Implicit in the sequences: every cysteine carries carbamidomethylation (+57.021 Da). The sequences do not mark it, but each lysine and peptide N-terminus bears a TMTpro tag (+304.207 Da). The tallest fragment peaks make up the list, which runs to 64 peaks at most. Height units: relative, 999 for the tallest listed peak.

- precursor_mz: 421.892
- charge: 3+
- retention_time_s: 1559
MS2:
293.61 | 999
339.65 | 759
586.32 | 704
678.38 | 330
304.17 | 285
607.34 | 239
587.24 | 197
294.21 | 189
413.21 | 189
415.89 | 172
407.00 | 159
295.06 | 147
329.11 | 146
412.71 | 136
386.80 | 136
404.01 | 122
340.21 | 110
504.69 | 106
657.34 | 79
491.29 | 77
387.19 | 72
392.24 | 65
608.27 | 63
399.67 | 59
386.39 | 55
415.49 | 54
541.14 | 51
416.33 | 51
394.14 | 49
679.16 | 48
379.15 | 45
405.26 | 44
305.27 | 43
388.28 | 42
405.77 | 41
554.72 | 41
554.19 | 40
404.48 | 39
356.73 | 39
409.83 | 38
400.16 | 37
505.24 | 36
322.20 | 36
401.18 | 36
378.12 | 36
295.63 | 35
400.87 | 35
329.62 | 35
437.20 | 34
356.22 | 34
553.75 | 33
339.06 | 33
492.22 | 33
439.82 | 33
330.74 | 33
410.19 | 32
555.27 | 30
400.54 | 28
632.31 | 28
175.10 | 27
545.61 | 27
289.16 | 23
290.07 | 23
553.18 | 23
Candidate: SSQAPDQAR (fairly high, 95%)
Molecular formula: C45[13C]7H87N15[15N]2O19; Theoretical neutral mass: 1262.6540 Da; Matched intensity: 58%; Backbone bonds with an ion: 4 of 8
What each peak is: 175.10 -> y1, 293.61 -> y5++, 304.17 -> b3++, 329.11 -> y6++, 339.65 -> b4++, 356.22 -> y3-H2O, 392.24 -> b1, 415.89 -> precursor-H2O+++, 586.32 -> y5, 587.24 -> y5 13C, 607.34 -> b3, 608.27 -> b3 13C, 657.34 -> y6, 678.38 -> b4

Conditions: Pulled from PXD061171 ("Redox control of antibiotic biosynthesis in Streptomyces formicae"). Sample origin: Streptomyces formicae. Recorded for this sample: material: whole-cell biomass; medium: SFM agar; time: 5 days growth. Proteins were proteolysed with trypsin. Spectra were acquired by CID fragmentation; the instrument was Orbitrap Eclipse. MS2 resolution: low (0.5 m/z tolerance).